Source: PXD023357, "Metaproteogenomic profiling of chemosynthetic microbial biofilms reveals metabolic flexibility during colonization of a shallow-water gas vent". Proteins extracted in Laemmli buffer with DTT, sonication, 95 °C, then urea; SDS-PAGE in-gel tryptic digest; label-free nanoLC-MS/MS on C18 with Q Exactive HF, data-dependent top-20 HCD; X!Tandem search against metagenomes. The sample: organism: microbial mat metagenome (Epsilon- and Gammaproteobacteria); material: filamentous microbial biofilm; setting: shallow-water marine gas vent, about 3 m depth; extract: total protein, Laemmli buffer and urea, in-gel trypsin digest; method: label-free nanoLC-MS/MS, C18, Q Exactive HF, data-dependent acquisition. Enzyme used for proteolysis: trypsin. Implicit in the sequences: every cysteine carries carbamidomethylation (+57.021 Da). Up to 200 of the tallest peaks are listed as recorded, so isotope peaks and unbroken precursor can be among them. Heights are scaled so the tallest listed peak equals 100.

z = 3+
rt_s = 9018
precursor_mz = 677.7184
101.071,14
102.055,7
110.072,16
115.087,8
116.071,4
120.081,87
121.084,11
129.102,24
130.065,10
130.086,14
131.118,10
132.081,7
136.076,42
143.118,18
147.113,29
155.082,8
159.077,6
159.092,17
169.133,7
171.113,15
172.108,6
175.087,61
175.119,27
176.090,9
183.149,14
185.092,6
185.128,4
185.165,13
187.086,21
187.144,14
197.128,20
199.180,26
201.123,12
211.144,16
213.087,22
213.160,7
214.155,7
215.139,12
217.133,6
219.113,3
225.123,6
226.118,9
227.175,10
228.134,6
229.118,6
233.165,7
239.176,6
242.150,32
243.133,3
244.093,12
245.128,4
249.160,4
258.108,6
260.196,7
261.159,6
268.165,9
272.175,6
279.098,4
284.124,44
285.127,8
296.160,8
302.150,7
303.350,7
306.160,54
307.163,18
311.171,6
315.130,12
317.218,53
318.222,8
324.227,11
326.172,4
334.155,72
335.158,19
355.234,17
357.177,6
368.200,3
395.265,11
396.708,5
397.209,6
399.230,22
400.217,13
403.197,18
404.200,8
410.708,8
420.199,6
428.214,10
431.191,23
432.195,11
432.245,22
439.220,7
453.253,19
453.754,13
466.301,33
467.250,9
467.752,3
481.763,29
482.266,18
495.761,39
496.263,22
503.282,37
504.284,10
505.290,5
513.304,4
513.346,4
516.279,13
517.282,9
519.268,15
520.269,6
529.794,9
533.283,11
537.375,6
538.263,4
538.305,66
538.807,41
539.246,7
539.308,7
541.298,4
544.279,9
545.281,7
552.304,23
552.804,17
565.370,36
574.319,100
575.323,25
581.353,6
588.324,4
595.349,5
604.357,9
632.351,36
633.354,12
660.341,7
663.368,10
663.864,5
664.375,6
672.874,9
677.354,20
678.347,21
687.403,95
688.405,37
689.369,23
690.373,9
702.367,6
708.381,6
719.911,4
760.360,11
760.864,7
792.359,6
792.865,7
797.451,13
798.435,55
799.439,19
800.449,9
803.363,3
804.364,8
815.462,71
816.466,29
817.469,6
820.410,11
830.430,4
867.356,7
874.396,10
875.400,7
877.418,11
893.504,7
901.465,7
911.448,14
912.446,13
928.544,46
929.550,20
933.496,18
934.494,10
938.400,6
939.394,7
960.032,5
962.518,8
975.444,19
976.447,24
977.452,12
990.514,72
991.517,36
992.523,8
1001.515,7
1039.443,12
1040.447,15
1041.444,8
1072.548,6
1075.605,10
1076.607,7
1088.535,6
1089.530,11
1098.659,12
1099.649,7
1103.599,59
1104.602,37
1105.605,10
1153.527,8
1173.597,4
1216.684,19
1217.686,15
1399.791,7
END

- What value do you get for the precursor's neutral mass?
  2030.133 Da, found by subtracting 1.00728 from the m/z and multiplying the difference by 3.

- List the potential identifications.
  LGPQHVGPFGLLQLAADGIK
Match confidence: 99%

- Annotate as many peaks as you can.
  - 574.32: y6
- 687.40: y7
- 120.08: imm(F)
- 990.51: b10
- 815.46: y8
- 1103.60: b11
- 798.44: y8-NH3
- 317.22: y3
- 928.54: y9
- 495.76: b10(2+)
- 1104.60: b11 iso1
- 503.28: y5
- 688.41: y7 iso1
- 991.52: b10 iso1
- 632.35: b6
- 242.15: internal-LQ
- 147.11: y1
- 816.47: y8 iso1
- 199.18: internal-LL-CO
- 575.32: y6 iso1
- 129.10: y1-H2O
- 689.37: b7
- 552.30: b11(2+)
- 432.25: y4
- 399.23: y8-H2O(2+)
- 496.26: b10(2+) iso1
- 929.55: y9 iso1
- 799.44: y8-NH3 iso1
- 1216.68: b12
- 933.50: b9
- 143.12: a2
- 552.80: b11(2+) iso1
- 355.23: internal-LLQ
- 110.07: imm(H)
- 519.27: internal-PQHVG
- 1217.69: b12 iso1
- 171.11: b2
- 101.07: imm(Q)
- 130.09: y1-NH3
- 797.45: y8-H2O
- 1098.66: y11
- 315.13: internal-AADG
- 244.09: internal-ADG
- 633.35: b6 iso1
- 121.08: imm(F) iso1
- 533.28: b5
- 504.28: y5 iso1
- 1075.61: a11
- 1105.61: b11 iso2
- 227.18: internal-LL
- 934.49: b9 iso1
- 467.25: b9(2+)
- 800.45: y8-NH3 iso2
- 226.12: internal-PQ
- 604.36: a6
- 268.17: b3
- 690.37: b7 iso1
- 672.87: b13(2+)
- 155.08: internal-GP
- 318.22: y3 iso1
- 992.52: b10 iso2
- 962.52: a10
- 302.15: internal-GPF
- 214.16: internal-LQ-CO
- 1076.61: a11 iso1
- 1399.79: y14
- 260.20: y2
- 217.13: internal-PF-CO
- 357.18: internal-ADGI
- 520.27: internal-PQHVG iso1
- 258.11: internal-AAD
- 817.47: y8 iso2
- 420.20: internal-GPQH
- 505.29: a5
- 245.13: internal-PF
- 185.13: internal-LA
- 467.75: b9(2+) iso1